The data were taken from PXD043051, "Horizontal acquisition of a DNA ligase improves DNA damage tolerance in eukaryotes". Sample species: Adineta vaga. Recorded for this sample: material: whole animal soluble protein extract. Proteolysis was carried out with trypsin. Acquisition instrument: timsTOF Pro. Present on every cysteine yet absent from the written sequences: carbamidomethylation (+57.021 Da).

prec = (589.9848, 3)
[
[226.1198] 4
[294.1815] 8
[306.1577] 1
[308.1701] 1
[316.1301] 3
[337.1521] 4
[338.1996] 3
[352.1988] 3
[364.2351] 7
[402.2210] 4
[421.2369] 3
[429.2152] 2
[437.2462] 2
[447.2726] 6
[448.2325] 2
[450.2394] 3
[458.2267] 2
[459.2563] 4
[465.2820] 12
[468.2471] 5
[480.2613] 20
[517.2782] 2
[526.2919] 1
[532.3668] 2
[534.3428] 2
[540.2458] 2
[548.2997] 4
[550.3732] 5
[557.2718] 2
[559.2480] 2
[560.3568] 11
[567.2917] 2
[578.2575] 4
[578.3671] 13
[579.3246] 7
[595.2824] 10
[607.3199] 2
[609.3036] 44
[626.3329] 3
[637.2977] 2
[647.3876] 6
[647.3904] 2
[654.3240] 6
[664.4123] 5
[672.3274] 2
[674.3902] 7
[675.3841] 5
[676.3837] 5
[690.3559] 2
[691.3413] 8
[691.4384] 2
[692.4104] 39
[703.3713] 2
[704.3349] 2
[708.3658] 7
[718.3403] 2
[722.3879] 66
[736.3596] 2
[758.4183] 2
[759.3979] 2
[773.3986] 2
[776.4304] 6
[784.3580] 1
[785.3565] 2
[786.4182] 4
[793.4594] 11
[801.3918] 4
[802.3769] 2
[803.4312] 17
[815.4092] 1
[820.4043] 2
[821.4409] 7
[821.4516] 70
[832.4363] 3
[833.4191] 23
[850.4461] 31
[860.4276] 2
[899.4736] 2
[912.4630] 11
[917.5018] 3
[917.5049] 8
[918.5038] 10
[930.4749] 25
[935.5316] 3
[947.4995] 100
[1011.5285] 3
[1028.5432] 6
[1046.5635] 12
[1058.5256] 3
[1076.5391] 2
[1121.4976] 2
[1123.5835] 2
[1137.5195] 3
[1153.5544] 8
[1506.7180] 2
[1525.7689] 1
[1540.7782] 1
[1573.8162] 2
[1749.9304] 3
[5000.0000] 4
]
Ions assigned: 947.4995 [y7], 821.4516 [b7], 722.3879 [y5], 609.3036 [y4], 692.4104 [b6], 850.4461 [y6], 930.4749 [y7-17], 833.4191 [y6-17], 480.2613 [y3], 578.3671 [b5], 1046.5635 [b9], 465.2820 [b4], 793.4594 [a7], 560.3568 [b5-18], 918.5038 [b8], 294.1815 [y2], 364.2351 [b3], 447.2726 [b4-18], 654.3240 [internal-PQIEW], 550.3732 [a5], 468.2471 [internal-EPQI], 675.3841 [b6-17], 664.4123 [a6], 801.3918 [internal-PQIEWF], 402.2210 [b7-18^2], 226.1198 [internal-PQ], 1058.5256 [y8-18], 352.1988 [internal-LHT], 316.1301 [internal-EW], 832.4363 [y6-18], 557.2718 [internal-QIEW], 429.2152 [internal-IEW], 1076.5391 [y8], 458.2267 [internal-TLNE]
Candidates:
- LLHTLNEPQIEWFK	99%
Molecular formula: C84H126N20O22
Theoretical neutral mass: 1766.9356 Da
Mass error: -1.7 ppm
Bond coverage: 10 of 13
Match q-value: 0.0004